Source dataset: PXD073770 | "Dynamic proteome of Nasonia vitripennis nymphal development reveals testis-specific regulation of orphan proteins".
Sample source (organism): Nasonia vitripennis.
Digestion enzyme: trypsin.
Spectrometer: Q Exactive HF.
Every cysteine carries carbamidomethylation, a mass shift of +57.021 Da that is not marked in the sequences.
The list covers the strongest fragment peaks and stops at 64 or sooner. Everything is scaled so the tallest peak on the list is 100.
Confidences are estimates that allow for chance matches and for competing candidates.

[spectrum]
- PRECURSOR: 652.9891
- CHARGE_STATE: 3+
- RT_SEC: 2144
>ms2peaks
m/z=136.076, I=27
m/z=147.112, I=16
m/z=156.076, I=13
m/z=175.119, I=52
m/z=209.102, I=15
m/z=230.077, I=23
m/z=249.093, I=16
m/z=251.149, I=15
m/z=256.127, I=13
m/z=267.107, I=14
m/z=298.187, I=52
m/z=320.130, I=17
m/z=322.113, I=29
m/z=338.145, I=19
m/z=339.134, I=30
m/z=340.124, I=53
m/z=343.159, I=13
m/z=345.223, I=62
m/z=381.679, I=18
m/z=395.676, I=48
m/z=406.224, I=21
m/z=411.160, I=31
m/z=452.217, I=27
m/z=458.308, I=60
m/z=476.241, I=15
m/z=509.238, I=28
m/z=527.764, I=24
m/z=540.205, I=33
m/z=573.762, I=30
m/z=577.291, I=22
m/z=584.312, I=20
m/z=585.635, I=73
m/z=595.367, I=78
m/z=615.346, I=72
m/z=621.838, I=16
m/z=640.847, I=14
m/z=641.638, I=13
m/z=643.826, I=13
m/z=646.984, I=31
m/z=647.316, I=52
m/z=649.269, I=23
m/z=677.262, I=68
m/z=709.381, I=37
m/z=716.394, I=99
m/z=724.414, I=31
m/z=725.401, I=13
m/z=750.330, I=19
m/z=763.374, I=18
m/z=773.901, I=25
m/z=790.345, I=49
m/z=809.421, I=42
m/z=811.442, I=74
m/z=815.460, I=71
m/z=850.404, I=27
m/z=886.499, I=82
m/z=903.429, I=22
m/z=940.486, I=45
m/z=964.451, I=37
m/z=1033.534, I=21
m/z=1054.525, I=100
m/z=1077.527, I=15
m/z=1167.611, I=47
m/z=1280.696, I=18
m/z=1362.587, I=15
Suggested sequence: SDHAEHLLNESEHIAVR - high, 99%
Modified residues: none
Intensity explained: 69%
Stretches of unproven order: S1-D2, A15-V16
Identified fragments: 175.119 y(1) | 345.223 y(3) | 458.308 y(4) | 595.367 y(5) | 298.187 y(5)++ | 724.414 y(6) | 811.442 y(7) | 406.224 y(7)++ | 940.486 y(8) | 1054.525 y(9) | 527.764 y(9)++ | 1167.611 y(10) | 584.312 y(10)++ | 1280.696 y(11) | 640.847 y(11)++ | 709.381 y(12)++ | 773.901 y(13)++ | 809.421 y(14)++ | 585.635 y(15)+++ | 340.124 b(3) | 411.160 b(4) | 540.205 b(5) | 677.262 b(6) | 339.134 b(6)++ | 790.345 b(7) | 395.676 b(7)++ | 903.429 b(8) | 452.217 b(8)++ | 509.238 b(9)++ | 573.762 b(10)++ | 1362.587 b(12) | 750.330 b(13)++ | 322.113 b(3)-H2O | 649.269 a(6) | 646.984 parent-H2O+++ | 647.316 parent-NH3+++ | 209.102 int. HA | 251.149 int. HL | 267.107 int. EH | 338.145 int. HAE
Likely co-fragmented peptide: NDLNSWTSNQK, 2+, precursor 653.80. Ions: 147.112 y(1) | 230.077 b(2) | 343.159 b(3) | 577.291 y(5) | 763.374 y(6) | 850.404 y(7) | 964.451 y(8) | 1077.527 y(9)